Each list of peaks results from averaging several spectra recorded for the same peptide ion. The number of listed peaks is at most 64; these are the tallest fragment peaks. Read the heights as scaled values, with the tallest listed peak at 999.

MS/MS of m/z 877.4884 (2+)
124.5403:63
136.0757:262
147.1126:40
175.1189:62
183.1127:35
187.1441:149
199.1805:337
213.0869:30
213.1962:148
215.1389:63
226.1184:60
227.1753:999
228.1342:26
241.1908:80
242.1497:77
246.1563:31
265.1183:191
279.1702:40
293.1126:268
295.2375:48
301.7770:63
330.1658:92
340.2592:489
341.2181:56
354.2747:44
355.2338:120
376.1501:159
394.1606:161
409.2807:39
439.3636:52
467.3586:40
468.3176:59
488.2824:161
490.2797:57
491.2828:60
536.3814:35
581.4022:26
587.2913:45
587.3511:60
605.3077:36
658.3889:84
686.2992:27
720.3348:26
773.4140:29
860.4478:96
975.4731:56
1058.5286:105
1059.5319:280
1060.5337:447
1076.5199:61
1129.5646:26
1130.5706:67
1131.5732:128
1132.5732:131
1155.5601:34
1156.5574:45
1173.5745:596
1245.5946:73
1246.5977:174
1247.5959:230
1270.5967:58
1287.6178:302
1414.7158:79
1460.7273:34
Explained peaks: 147.1126 (y1 +K); 488.2824 (y5); 587.3511 (y6 +V); 658.3889 (y7 +A); 773.4140 (y8 +D); 860.4478 (y9 +S); 975.4731 (y10 +D); 1076.5199 (y11 +T); 1173.5745 (y12 +P); 587.2913 (y12^2); 1287.6178 (y13 +N); 1414.7158 (y14 +I[+14.0157]); 227.1753 (b2 +IL); 340.2592 (b3 +L); 467.3586 (b4 +I[+14.0157]); 581.4022 (b5 +N); 1155.5601 (y12-H2O); 1156.5574 (y12-NH3); 1270.5967 (y13-NH3); 199.1805 (a2); 439.3636 (a4); 213.1962 (internal-LI[+14.0157]-CO); 228.1342 (internal-AVG); 241.1908 (internal-LI[+14.0157]); 242.1497 (internal-I[+14.0157]N); 354.2747 (internal-LLI[+14.0157]); 355.2338 (internal-LI[+14.0157]N); 468.3176 (internal-LLI[+14.0157]N)
Best match: ILLI[+14.0157]NPTDSDAVGNAVK
Chance of being right: 0.99
Backbone bonds with an ion: 12 of 16
Organism: Escherichia coli

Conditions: Species of origin: Escherichia coli. Spectra were acquired by HCD fragmentation.